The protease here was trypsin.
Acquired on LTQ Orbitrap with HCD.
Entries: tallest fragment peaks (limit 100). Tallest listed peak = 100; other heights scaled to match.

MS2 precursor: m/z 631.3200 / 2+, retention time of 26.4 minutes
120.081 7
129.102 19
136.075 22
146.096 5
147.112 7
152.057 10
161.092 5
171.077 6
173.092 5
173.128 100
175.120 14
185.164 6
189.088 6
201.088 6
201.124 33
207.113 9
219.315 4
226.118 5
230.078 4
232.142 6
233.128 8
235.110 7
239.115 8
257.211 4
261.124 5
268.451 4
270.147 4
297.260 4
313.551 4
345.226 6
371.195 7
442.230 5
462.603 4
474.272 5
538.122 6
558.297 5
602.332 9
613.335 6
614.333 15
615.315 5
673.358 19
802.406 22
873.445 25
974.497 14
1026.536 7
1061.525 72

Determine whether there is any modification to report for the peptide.
Nope.

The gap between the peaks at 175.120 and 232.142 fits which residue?
Here the gap is 57.022, a match for glycine (G) with its residue mass of 57.021.

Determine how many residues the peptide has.
Peptide length = 12 residues.

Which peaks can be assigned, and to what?
ion	m/z
y1	175.120
y2	232.142
y3	345.226
y4	474.272
y5	602.332
y6	673.358
y7	802.406
y8	873.445
y9	974.497
y10	1061.525
b2	201.124
b3-H2O	270.147
b4-H2O	371.195
b5-H2O	442.230
a2	173.128
int. ST-CO	161.092
int. ST-H2O	171.077
int. TA	173.092
int. ST	189.088
int. AE	201.088

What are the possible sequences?
TVSTAEAQELGR, probability 99%